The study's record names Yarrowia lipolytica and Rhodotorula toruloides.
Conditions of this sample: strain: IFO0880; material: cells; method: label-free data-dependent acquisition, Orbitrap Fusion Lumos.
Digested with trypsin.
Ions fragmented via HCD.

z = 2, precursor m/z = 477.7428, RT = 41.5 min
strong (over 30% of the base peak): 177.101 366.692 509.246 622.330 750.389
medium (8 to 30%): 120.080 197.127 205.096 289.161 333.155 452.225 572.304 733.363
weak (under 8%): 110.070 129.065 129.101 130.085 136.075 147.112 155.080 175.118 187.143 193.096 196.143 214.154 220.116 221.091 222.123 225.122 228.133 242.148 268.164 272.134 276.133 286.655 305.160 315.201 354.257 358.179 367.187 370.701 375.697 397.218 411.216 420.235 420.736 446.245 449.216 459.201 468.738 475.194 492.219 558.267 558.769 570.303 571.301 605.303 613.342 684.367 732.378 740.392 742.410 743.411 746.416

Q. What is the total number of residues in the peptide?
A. It has 8 residues.

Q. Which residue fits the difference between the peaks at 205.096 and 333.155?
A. A gap of 128.059 fits glutamine (Q), residue mass 128.059.

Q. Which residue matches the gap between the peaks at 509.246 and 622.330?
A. Peak-to-peak difference 113.084; matches leucine or isoleucine (L/I), residue mass 113.084.

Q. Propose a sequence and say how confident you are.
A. GFQIGYNR
Confidence: confident, 99%
Alternatives: nothing close

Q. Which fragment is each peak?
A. y1 175.118; y2 289.161; y3 452.225; y4 509.246; y5 622.330; y6 750.389; y6 2+ 375.697; b2 205.096; b3 333.155; y2-NH3 272.134; y4-NH3 492.219; y5-NH3 605.303; y6-NH3 733.363; y6-NH3 2+ 367.187; a2 177.101; a3 305.160; parent-H2O 2+ 468.738; internal GY-CO 193.096; internal QI-CO 214.154; internal GY 221.091; internal QI 242.148; internal FQ 276.133; immonium F 120.080; immonium Y 136.075

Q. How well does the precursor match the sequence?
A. Computed m/z 477.7432, giving -0.9 ppm error.

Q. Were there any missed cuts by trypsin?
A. Missed sites: 0.

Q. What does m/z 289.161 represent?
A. m/z 289.161, ion y2, the last 2 residues (NR), charge 1+.

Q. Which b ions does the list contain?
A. b2 and b3.